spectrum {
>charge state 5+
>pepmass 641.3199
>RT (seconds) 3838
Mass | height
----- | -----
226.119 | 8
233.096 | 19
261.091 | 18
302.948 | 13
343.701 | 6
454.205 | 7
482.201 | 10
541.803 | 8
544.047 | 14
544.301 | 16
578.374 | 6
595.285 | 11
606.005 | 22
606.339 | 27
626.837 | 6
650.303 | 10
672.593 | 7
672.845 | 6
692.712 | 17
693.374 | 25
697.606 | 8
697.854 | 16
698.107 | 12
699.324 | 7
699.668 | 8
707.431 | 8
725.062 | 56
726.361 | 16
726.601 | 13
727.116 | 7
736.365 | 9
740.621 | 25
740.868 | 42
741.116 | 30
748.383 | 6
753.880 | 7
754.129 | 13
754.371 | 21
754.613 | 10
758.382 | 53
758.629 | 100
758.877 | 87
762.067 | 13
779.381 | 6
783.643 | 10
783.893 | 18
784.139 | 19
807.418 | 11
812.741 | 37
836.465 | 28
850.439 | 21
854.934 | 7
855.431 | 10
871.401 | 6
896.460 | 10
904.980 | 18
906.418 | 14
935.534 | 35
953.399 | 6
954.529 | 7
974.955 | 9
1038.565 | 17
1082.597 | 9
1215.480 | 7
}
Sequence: ATAGDTHLGGEDFDNRLVNHFVEEFKRK (90%)
PTMs: none; Molecular formula: C140H212N42O45; Monoisotopic mass: 3201.5592 Da; Share of listed intensity explained: 21%; Bond coverage: 9 of 27; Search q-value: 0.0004; From protein: Heat shock 70 kDa protein 1A (HSPA1A, P0DMV8); Location: 221-248; Observed mass: 3201.563 Da; Order taken from the database: A1-H7, G9-D12, F13-D14, N15-H20, F25-K28
Peak identities: 578.374 = y4; 707.431 = y5; 836.465 = y6; 935.534 = y7; 1082.597 = y8; 541.803 = y8++; 606.005 = y14+++; 693.374 = y16+++; 812.741 = y20+++; 850.439 = y21+++; 226.119 = b3-H2O; 606.339 = y14+++ isotope

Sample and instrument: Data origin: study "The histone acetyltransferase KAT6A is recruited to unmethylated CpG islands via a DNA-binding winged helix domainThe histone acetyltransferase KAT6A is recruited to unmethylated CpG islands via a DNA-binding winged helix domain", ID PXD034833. Organism: Homo sapiens. The digesting enzyme was trypsin. Instrument used: Q Exactive HF. Fragmentation used: HCD.